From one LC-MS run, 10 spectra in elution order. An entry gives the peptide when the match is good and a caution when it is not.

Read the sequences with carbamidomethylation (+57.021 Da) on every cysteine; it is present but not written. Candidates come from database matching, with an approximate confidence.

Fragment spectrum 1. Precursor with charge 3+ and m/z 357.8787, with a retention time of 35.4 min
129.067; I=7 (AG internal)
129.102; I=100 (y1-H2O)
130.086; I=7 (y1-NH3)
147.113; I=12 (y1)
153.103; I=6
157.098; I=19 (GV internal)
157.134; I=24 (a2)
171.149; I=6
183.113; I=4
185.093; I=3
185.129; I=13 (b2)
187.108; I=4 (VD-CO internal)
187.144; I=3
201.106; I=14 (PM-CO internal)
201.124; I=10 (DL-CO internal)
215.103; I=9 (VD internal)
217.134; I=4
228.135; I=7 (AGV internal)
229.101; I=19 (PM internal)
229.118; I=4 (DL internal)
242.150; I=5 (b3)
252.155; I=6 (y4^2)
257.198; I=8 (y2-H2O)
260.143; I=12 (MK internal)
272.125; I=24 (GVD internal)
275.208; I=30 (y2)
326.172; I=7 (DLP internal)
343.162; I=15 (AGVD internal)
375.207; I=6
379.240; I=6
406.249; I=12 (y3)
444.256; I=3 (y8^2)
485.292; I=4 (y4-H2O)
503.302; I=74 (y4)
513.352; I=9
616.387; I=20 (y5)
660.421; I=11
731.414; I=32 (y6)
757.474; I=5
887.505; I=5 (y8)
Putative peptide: IAGVDLPMKK
Reliability: very strong
Chemical formula: C48H86N12O13S; Organism: Sulfurospirillum multivorans; Stretches of unproven order: I1-A2

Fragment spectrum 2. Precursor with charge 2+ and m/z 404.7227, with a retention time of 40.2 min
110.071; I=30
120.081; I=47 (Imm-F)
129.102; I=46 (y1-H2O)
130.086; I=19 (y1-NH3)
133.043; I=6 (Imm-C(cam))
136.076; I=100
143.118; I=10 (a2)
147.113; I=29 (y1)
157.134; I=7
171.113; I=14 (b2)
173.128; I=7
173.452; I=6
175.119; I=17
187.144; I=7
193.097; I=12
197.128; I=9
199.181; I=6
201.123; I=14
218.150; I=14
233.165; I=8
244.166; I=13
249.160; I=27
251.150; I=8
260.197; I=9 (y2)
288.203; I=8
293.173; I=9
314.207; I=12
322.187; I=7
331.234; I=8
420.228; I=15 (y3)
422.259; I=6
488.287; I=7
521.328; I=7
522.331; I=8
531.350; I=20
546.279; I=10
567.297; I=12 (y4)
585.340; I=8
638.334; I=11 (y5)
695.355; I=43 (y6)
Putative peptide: LGAFCLK
Reliability: very strong
Chemical formula: C37H61N9O9S; Organism: Sulfurospirillum multivorans; Stretches of unproven order: none

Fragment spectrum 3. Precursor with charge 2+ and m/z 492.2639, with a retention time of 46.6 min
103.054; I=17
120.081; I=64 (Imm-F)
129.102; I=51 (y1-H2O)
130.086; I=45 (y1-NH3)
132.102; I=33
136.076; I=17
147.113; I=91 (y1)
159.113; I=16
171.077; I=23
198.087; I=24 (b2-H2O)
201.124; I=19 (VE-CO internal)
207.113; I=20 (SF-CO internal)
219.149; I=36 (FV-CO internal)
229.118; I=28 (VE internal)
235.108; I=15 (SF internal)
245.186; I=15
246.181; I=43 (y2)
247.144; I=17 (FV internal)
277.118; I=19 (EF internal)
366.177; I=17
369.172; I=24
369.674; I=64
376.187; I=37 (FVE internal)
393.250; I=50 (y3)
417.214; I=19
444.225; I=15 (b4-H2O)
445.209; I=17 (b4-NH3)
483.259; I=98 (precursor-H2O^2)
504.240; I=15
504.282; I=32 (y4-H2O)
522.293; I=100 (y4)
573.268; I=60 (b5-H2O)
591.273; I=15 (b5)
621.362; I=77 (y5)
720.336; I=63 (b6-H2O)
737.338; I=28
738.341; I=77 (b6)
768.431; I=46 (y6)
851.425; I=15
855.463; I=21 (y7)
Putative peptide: QSFVEFVK
Reliability: very strong
Chemical formula: C47H70N10O13; Organism: Sulfurospirillum multivorans; Stretches of unproven order: none

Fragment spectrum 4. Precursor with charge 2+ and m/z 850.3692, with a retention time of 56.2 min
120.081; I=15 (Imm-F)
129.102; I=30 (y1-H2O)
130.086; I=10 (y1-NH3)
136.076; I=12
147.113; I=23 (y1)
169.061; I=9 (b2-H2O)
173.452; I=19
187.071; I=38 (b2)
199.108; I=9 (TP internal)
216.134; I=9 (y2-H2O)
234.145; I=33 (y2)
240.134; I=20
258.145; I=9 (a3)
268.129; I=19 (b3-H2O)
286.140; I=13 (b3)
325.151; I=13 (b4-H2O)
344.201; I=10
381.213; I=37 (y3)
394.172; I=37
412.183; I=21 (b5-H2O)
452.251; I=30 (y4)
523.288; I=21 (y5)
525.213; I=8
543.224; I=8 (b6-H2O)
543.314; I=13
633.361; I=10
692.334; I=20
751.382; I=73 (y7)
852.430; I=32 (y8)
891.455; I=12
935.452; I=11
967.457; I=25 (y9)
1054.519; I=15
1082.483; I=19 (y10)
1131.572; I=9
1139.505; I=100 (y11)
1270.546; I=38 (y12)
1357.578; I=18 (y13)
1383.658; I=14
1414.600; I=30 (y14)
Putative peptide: EGVGSMGDDTPMAAFSK
Reliability: very strong
Chemical formula: C70H110N18O27S2; Organism: Sulfurospirillum multivorans; Stretches of unproven order: E1-G2, P11-M12

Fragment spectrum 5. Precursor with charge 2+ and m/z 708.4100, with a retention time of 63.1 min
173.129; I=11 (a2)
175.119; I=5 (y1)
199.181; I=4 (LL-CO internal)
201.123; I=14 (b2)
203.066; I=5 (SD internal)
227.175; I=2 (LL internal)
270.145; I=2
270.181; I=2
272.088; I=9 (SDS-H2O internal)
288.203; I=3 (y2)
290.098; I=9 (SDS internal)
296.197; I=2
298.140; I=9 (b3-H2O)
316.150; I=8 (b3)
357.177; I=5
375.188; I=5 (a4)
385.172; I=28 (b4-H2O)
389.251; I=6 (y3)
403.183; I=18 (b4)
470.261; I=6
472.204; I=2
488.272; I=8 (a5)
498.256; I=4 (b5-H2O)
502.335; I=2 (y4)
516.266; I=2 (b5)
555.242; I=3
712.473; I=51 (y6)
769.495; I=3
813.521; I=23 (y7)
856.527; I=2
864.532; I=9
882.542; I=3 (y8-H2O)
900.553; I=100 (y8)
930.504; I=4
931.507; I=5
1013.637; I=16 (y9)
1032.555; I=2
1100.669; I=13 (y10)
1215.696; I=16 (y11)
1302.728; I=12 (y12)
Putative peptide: ISDSISTPLLTLR
Reliability: very strong
Chemical formula: C62H110N16O21; Organism: Sulfurospirillum multivorans; Stretches of unproven order: P8-L9

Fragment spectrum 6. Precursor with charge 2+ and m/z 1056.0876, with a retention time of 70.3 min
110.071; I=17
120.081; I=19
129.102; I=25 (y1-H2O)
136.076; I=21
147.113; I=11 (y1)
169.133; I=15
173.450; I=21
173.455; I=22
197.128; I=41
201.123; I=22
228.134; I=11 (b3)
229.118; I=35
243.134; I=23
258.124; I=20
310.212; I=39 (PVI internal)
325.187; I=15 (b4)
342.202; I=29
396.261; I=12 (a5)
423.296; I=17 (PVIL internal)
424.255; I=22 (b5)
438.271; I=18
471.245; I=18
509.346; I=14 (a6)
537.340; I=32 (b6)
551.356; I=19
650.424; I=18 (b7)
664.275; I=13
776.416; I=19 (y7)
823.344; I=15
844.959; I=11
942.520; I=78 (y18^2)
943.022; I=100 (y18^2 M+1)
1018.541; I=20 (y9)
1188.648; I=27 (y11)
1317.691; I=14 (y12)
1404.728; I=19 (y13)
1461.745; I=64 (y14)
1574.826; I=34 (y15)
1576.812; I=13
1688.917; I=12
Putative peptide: AGVPVILGSEGILESVEDAKK
Reliability: very strong
Chemical formula: C93H159N23O32; Organism: Sulfurospirillum multivorans; Stretches of unproven order: A1-V3, G11-I12, L13-E14, S15-K20

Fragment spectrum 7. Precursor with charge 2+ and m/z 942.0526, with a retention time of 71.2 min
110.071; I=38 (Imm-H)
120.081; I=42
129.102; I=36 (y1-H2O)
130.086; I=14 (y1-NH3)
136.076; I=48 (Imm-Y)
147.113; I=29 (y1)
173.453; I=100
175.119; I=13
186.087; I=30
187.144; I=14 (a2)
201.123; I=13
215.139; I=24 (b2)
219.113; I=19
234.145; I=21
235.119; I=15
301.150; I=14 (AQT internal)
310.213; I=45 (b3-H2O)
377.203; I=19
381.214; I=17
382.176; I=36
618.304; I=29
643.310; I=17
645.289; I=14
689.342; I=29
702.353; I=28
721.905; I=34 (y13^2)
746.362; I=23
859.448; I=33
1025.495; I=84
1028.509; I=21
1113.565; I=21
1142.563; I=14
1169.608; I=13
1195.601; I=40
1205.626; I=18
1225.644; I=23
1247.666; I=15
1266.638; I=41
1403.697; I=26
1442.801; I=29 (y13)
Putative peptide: LTIIPHTLAQTLIGTYK
Reliability: weak

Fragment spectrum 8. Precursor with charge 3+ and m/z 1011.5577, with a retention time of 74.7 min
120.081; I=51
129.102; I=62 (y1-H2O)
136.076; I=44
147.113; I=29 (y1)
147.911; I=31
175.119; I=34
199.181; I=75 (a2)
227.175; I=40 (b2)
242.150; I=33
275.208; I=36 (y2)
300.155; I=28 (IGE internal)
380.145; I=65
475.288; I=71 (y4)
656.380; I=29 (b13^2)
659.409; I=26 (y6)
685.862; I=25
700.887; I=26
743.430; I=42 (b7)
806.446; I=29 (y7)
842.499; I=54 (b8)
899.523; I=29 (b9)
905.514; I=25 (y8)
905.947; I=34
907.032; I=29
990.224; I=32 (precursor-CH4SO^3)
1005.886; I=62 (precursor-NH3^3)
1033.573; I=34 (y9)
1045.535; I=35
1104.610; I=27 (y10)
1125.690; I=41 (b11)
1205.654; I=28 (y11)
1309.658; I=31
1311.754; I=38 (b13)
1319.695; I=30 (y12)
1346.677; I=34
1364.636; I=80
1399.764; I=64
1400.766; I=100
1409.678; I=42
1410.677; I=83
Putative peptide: LISSDKVVGIIGELTSTNTAQVM(ox)AIAEKK
Reliability: very strong
Chemical formula: C131H230N34O45S; Organism: Sulfurospirillum multivorans; Stretches of unproven order: S3-V7, G12-E13, L14-T17, A24-I25, A26-E27

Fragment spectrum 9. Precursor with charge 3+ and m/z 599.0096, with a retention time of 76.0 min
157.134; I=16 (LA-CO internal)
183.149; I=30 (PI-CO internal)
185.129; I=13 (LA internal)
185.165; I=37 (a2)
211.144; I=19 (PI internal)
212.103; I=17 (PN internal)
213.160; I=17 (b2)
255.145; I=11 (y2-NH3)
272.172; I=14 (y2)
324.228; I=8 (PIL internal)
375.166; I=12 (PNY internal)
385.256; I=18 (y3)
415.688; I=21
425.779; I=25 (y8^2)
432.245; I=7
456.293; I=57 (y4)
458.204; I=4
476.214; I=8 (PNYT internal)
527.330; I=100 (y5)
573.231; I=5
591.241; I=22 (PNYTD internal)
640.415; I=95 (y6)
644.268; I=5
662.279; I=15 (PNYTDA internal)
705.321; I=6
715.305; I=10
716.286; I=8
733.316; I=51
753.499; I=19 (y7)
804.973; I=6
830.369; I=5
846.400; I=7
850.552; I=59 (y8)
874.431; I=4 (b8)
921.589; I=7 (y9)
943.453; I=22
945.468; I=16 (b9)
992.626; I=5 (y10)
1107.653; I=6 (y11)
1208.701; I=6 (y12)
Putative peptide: LVPNYTDAAPILAALPR
Reliability: very strong
Chemical formula: C83H135N21O23; Organism: Sulfurospirillum multivorans; Stretches of unproven order: L1-V2, P3-Y5, P16-R17

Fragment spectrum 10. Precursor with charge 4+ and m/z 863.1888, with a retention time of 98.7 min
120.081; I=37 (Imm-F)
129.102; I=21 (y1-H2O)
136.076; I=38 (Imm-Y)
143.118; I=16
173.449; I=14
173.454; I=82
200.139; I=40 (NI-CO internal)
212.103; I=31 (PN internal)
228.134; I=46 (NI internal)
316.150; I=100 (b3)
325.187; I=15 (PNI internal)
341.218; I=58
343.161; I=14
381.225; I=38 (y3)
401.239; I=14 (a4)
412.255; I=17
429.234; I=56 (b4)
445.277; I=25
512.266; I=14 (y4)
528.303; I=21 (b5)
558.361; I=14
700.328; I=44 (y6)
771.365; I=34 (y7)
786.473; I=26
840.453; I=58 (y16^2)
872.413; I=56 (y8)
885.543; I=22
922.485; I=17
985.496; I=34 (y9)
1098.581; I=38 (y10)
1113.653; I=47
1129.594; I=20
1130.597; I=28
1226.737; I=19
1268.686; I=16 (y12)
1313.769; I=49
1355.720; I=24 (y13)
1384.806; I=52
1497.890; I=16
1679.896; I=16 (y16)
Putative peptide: SDIIVGCLSTVFSNNYPNISGILLTAGMMPHK
Reliability: strong
Chemical formula: C152H245N39O46S3; Stretches of unproven order: S1-I3, G6-Y16, P17-I19, G21-I22, G27-M28, P30-K32

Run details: Species listed for the study: Sulfurospirillum multivorans and Sulfurospirillum cavolei NBRC 109482. Experimental condition: material: cells; extract: crude extract, short SDS gel cleanup. Proteolysis: trypsin. The spectra come from Orbitrap Fusion, and fragmentation was by HCD.